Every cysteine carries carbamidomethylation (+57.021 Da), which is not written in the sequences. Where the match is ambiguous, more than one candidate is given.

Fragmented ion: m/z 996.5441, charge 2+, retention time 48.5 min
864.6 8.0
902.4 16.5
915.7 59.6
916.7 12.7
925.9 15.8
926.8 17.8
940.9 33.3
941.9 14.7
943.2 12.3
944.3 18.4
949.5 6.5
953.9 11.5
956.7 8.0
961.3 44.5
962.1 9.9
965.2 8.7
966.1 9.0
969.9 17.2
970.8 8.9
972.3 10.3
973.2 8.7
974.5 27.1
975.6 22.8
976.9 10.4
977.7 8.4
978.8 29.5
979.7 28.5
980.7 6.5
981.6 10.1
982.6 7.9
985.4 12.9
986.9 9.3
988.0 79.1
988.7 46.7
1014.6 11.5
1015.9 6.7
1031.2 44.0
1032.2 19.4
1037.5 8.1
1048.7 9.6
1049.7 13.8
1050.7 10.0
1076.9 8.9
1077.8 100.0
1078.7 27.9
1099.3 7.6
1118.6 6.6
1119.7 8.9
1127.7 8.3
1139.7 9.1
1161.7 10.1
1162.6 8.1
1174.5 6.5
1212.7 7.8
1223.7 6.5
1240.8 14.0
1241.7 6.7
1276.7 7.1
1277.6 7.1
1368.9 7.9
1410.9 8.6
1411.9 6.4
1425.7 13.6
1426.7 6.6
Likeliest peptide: RLFNGQQGIIIQNFSTR
P(correct): 0.90
Molecular formula: C88H142N28O25 | Monoisotopic mass: 1991.0701 Da | Share of listed intensity explained: 15% | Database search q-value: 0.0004 | Protein: Neuronal growth regulator 1 (Negr1, Q80Z24) | Organism: Mus musculus | Neutral mass: 1991.074 Da
Ion assignments:
* 1276.7 = y11
* 1014.6 = b9
* 1127.7 = b10
* 1240.8 = b11
* 1368.9 = b12
* 1223.7 = b11-17
* 1212.7 = a11
* 988.0 = p-18^2
* 1241.7 = b11 isotope
* 1277.6 = y11 isotope

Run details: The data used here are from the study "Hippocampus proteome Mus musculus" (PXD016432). The analysed material came from Mus musculus. Proteins were subjected to digestion with trypsin. Fragmentation: CID; instrument: Orbitrap Fusion ETD. Fragment m/z values are accurate only to about 0.5.